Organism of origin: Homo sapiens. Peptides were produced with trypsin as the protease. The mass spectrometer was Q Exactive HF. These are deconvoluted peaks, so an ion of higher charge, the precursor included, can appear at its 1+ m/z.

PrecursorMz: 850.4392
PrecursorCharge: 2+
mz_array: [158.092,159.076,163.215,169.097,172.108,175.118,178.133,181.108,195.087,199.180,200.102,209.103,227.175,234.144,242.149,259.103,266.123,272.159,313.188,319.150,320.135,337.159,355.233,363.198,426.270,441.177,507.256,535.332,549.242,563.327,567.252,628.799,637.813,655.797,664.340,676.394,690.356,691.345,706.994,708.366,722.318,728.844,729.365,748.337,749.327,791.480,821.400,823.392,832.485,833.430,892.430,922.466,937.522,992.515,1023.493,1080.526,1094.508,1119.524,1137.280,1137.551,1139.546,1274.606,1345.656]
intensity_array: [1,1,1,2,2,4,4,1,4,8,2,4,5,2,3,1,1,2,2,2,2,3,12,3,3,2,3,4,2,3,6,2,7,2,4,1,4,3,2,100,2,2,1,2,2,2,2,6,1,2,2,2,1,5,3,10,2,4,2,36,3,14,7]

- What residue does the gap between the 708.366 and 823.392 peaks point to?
  Difference 115.026, in line with aspartate (D) (residue mass 115.027).

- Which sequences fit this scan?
  IIQAHGGTVDPTFTSR - 99%

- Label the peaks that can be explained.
  y6 708.366; y11 1137.551; y12 1274.606; b3 355.233; y10 1080.526; a2 199.180; y12(2+) 637.813; y13 1345.656; y7 823.392; b10 992.515; b2 227.175; a5 535.332; y6-H2O 690.356; y1 175.118; int. HG 195.087; int. AH 209.103; b5 563.327; y6-NH3 691.345; y3 363.198; b4 426.270; int. IQ 242.149; int. QAH 337.159; int. QA-CO 172.108; int. QA 200.102; y8 922.466; int. IQA 313.188; y14-NH3(2+) 728.844; y12-H2O(2+) 628.799; int. AH-CO 181.108; int. AHG 266.123; y1-NH3 158.092; int. GT 159.076

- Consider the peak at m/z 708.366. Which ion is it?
  m/z 708.366 represents y6, namely the last 6 residues (PTFTSR), charge 1+.